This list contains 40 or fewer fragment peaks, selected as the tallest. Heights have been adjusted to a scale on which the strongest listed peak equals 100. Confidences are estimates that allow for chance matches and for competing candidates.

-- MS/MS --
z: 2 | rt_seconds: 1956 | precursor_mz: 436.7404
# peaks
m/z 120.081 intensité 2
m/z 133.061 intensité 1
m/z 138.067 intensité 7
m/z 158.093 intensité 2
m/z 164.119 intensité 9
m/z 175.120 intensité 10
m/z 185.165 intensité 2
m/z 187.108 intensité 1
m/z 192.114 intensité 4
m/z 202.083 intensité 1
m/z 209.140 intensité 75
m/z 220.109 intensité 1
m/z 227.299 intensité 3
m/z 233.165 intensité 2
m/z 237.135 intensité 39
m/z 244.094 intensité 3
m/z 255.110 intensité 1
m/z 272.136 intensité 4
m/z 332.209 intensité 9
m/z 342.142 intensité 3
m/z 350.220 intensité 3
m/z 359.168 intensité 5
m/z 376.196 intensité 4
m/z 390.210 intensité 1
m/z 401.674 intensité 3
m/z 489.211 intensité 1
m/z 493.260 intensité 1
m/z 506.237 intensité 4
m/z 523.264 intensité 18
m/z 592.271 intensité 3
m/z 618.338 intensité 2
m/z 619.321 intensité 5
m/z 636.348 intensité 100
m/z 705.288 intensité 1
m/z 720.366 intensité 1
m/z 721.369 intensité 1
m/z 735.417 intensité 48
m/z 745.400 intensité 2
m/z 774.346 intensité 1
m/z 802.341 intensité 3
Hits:
1) HVLFSNR (prob. 0.99)
Chemical formula: C39H61N13O10
Matched intensity: 86%
Cleavages seen: 5 of 6
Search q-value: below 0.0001
Measured neutral mass: 871.466 Da
Termini: one end was not made by the enzyme
Residues the ladder does not order: S5-N6
Peaks accounted for:
F immonium	120.08
y1-NH3	158.09
y1	175.12
int(SN)	202.08
a2	209.14
b2	237.14
y2-NH3	272.14
b3-H2O	332.21
b3	350.22
y3-NH3	359.17
y3	376.20
y4-NH3	506.24
y4	523.26
y5-H2O	618.34
y5-NH3	619.32
y5	636.35
y6	735.42

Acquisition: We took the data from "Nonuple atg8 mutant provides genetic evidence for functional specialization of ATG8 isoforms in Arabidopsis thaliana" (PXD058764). This one is from Arabidopsis thaliana. Conditions of this sample: strain: Col-0; material: seedlings, 7-day-old; extract: streptavidin pull-down of biotinylated proteins, on-bead trypsin digest. Digestion of the proteins employed trypsin. Acquisition details: instrument Orbitrap Exploris 480, fragmentation HCD.